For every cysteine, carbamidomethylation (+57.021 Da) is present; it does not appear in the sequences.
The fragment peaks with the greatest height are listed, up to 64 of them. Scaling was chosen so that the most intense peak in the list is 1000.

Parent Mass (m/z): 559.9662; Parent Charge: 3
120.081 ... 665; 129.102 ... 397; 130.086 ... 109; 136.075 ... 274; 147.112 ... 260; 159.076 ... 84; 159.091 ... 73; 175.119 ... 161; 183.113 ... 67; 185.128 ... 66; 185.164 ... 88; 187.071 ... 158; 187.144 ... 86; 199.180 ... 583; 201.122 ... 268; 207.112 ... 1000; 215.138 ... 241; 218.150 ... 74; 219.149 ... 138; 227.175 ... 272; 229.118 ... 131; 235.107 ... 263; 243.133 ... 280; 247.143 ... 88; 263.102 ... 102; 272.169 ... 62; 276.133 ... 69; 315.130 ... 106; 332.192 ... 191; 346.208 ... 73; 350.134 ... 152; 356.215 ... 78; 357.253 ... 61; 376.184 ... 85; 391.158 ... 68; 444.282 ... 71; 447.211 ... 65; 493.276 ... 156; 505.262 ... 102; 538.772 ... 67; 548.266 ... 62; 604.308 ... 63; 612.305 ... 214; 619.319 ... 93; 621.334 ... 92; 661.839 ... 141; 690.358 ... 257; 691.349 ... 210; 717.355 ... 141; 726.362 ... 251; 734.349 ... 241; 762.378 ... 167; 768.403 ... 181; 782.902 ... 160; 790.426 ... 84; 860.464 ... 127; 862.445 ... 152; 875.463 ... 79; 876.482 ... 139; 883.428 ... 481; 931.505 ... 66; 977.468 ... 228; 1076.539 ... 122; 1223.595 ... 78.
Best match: ILEVFVDKGMVDGQK
Match probability: 0.99
Modified residues: none | Calculated monoisotopic mass: 1676.8807 Da | Error: -2.4 ppm | Source protein: Uncharacterized protein (A0A7M7T8T3) | Position in protein: 209-223
Matched peaks: 120.08 = imm(F); 129.10 = y_1-18; 130.09 = y_1-17; 147.11 = y_1; 199.18 = a_2; 227.18 = b_2; 332.19 = y_3; 356.22 = b_3; 376.18 = internal-EVF; 538.77 = y_10(2+); 612.31 = y_11(2+); 661.84 = y_12(2+); 717.36 = y_13-18(2+); 726.36 = y_13(2+); 734.35 = y_7; 782.90 = y_14(2+); 862.45 = y_8; 977.47 = y_9; 1076.54 = y_10; 1223.60 = y_11
Further peaks fit a co-eluting peptide: SFDFQFQAK, 2+, precursor 559.27. Ions: 218.15 = y_2; 235.11 = b_2; 346.21 = y_3; 350.13 = b_3; 493.28 = y_4; 621.33 = y_5; 768.40 = y_6; 883.43 = y_7

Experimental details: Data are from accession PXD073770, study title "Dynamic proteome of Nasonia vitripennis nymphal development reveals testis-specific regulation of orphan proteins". The biological material was derived from Nasonia vitripennis. Digested with trypsin. The instrument in this experiment was Q Exactive HF.